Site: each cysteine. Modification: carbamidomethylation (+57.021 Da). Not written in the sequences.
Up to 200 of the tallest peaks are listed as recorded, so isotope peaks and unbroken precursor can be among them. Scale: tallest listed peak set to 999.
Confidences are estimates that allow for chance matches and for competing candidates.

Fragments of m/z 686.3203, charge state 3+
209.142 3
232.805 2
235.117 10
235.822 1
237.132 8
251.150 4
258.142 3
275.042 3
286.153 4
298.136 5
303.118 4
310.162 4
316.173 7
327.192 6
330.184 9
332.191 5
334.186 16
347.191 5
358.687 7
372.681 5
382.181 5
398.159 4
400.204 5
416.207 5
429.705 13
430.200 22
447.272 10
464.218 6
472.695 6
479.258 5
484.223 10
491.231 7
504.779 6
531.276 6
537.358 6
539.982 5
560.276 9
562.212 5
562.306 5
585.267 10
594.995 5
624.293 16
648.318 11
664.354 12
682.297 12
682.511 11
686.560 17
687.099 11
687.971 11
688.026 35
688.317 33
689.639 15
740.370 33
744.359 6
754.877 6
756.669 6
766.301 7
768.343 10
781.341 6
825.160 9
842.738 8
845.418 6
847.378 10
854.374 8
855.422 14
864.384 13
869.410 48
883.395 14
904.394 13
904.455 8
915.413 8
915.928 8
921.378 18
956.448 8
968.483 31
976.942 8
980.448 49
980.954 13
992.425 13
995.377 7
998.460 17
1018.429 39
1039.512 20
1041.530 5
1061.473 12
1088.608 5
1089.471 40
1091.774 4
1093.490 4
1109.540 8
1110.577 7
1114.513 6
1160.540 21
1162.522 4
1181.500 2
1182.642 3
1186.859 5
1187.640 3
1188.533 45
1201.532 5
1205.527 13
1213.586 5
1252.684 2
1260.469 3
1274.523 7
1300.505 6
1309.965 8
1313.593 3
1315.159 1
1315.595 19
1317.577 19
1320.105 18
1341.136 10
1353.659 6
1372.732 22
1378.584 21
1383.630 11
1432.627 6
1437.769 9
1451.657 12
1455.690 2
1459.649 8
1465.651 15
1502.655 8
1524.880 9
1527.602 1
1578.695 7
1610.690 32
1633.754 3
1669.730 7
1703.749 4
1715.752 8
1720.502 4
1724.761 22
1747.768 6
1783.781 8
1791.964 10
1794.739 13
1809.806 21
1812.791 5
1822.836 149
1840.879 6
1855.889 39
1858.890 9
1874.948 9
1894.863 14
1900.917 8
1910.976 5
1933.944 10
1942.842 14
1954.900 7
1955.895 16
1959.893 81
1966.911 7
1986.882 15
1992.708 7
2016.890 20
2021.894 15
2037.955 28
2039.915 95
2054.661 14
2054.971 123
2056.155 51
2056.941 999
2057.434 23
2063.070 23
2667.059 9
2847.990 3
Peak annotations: 2056.941 (p) | 1822.836 (y15) | 1959.893 (y16) | 980.448 (y16++) | 869.410 (y7) | 1188.533 (b10) | 1089.471 (b9) | 1018.429 (b8) | 740.370 (y6) | 1610.690 (y13) | 968.483 (y8) | 1160.540 (a10) | 1039.512 (y9) | 1317.577 (b11) | 334.186 (b3) | 1942.842 (y16-NH3) | 980.954 (y16++ isotope) | 429.705 (b7++) | 1061.473 (a9) | 447.272 (b4) | 235.117 (b2) | 854.374 (b14-H2O++) | 316.173 (b3-H2O) | 1578.695 (b13) | 744.359 (b6) | 1432.627 (y12-H2O) | 781.341 (b13-NH3++) | 372.681 (b6++) | 479.258 (y4) | 332.191 (y3) | 1313.593 (y11) | 258.142 (y2-NH3)
Plausible peptides: {"PHVLCHNCAVEFNFGQK": "very strong"}
Modifications: only the fixed ones
Molecular formula: C90H133N27O25S2
Precursor neutral mass: 2055.939 Da

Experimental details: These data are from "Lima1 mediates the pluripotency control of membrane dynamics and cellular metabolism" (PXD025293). The material is from Mus musculus. Sample conditions: treatment: proximity-dependent biotinylation of Lima1 interactors; extract: anti-biotin antibody enrichment of biotinylated peptides. The proteins underwent trypsin digestion. The experiment used timsTOF Pro as its mass spectrometer. Where isotope peaks gave a fragment's charge, it was converted to its singly charged m/z.